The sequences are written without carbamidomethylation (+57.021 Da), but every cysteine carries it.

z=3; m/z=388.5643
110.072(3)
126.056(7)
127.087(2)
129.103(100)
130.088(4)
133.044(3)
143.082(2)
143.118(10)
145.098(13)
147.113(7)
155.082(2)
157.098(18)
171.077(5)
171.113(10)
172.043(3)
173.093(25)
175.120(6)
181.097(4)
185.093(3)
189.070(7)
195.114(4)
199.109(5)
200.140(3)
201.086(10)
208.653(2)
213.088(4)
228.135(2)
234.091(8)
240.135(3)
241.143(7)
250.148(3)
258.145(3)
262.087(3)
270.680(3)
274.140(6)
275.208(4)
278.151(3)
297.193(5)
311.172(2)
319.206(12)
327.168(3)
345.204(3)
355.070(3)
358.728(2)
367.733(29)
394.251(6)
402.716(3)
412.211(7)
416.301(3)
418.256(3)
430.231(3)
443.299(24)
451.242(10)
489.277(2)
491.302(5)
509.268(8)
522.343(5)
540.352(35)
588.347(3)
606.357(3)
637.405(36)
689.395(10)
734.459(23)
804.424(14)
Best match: GVTATPPPPAKK [99%]
Molecular formula: C53H90N14O15 | Theoretical neutral mass: 1162.6710 Da | Error: +0.1 ppm | Protein's organism: Tenebrio molitor | Precursor neutral mass: 1162.671 Da
Peak identities: a2 = 129.10; y1-17 = 130.09; int. TA-28 = 145.10; y1 = 147.11; int. TA-18 = 155.08; b2 = 157.10; int. TP-28 = 171.11; int. TA = 173.09; int. TP-18 = 181.10; int. PP = 195.11; int. TP = 199.11; int. AK = 200.14; b3-18 = 240.14; b3 = 258.15; y5(2+) = 270.68; int. TAT = 274.14; y2 = 275.21; int. PAK = 297.19; b4-18 = 311.17; y6(2+) = 319.21; y7(2+) = 367.73; y8(2+) = 418.26; b5 = 430.23; y4 = 443.30; int. PPPAK = 491.30; b6-18 = 509.27; y5 = 540.35; y6 = 637.41; y7 = 734.46

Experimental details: Organism of origin: Tenebrio molitor. Sample details: material: ovary; time: 1 days post-eclosion. Protein cleavage by trypsin. Setup: Q Exactive HF, HCD.